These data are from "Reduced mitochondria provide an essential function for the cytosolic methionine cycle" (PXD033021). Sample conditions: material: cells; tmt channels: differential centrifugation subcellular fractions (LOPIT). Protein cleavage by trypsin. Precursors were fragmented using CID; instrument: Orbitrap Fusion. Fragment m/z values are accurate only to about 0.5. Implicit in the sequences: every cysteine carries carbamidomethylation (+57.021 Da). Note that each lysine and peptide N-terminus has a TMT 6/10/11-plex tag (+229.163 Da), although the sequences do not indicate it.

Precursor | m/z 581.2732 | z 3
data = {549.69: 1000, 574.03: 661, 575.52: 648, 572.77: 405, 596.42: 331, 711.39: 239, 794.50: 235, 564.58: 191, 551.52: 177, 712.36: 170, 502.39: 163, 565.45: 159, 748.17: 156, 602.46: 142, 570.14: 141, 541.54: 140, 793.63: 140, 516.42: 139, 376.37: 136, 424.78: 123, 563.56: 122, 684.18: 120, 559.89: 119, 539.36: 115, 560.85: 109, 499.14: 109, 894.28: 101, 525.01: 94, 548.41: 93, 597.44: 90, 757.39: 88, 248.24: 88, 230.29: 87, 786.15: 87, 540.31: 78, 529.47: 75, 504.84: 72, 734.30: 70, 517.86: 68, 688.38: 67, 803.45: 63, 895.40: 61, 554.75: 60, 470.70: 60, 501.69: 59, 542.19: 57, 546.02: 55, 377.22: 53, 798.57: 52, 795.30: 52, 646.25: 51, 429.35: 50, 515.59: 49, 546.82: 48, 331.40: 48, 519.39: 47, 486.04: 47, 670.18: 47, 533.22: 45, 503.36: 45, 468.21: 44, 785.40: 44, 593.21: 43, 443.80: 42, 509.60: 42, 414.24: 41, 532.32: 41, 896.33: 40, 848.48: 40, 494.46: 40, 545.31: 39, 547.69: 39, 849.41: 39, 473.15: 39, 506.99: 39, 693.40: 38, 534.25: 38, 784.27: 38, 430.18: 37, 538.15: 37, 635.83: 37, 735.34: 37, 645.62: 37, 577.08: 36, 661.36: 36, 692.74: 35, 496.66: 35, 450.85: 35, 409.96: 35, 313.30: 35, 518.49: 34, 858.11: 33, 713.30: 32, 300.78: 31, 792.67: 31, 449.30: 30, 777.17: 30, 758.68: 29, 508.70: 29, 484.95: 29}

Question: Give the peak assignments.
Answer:
- b7++, 574.03
- precursor-H2O+++, 575.52
- y3, 596.42
- y4, 711.39
- b8++, 602.46
- b6++, 516.42
- y1, 376.37
- y5++, 424.78
- y2, 539.36
- b5, 894.28
- y3 isotope, 597.44
- b4, 734.30
- b5 isotope, 895.40
- y5, 848.48
- y4-H2O, 693.40
- b4 isotope, 735.34

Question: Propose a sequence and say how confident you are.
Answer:
1. ENTCCHDGYK (confidence 99%)